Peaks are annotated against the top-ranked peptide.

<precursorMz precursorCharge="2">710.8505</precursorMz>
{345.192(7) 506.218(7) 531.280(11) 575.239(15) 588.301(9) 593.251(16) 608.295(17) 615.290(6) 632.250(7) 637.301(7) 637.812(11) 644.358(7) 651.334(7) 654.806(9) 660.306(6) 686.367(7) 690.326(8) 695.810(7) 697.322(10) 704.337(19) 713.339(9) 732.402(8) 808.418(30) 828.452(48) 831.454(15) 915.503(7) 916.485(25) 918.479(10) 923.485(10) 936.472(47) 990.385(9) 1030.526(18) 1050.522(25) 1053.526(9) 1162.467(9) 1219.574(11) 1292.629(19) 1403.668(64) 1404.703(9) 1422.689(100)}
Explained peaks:
y8	828.452
b5	593.251
b5-H2O	575.239
y5	531.280
b4	506.218
y6	644.358
Proposed sequence: LDYNSPSIDAVAR
Assignment confidence: 90%
Elemental formula: C61H97N17O22
Theoretical neutral mass: 1419.6994 Da
Mass error: -9.1 ppm
Matched intensity: 16%
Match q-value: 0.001
Organism: Periconia digitata

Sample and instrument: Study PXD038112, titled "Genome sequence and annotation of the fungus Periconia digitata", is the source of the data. Organism(s): Periconia digitata. Conditions of this sample: strain: Y3 (CNCM I-4278); material: mycelium. The proteins underwent trypsin digestion. The mass spectrometer used for acquisition was timsTOF Pro.